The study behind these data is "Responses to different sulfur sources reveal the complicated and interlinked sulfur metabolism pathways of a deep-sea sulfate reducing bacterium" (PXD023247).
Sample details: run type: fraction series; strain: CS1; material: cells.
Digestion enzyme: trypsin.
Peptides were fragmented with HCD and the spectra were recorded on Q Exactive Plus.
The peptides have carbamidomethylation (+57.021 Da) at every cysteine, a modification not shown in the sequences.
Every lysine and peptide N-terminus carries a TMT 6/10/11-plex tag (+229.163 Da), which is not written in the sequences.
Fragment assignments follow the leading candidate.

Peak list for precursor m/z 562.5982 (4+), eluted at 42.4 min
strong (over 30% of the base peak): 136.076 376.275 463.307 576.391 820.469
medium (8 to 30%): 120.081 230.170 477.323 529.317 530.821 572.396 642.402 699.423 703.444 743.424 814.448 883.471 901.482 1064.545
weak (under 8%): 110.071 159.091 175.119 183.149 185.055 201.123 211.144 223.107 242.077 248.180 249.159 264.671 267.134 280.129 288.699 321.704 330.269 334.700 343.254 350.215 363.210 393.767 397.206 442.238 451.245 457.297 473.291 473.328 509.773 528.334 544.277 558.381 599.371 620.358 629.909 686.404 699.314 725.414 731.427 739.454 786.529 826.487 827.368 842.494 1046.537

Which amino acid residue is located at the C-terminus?
Lysine [K].

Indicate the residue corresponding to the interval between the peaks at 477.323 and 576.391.
The peaks are 99.068 apart, matching valine (V) with residue mass 99.068.

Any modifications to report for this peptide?
No.

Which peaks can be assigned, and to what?
ion	m/z
y3	576.391
y1	376.275
tag ion	230.170
y8(2+)	703.444
immonium F	120.081
b6	743.424
y2	477.323
y6(2+)	572.396
y5	786.529
b3	528.334
b10(2+)	731.427
internal FDK	620.358
b4	599.371
b2	457.297
y7(2+)	629.909
b7	842.494
y3(2+)	288.699
y3-H2O	558.381
y5(2+)	393.767
b5	686.404
b6-H2O	725.414

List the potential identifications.
NLAASGVFDKPIVTK
Estimated probability: 0.98
Alternative assignments: nothing close

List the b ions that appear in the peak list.
b2, b3, b4, b5, b6, b7 and b10.

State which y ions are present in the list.
y1, y2, y3, y5, y6, y7 and y8.

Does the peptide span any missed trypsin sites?
Zero missed sites.

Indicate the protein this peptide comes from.
Multifunctional fusion protein (msrB, A0ABX6NI73), residues 149 to 163.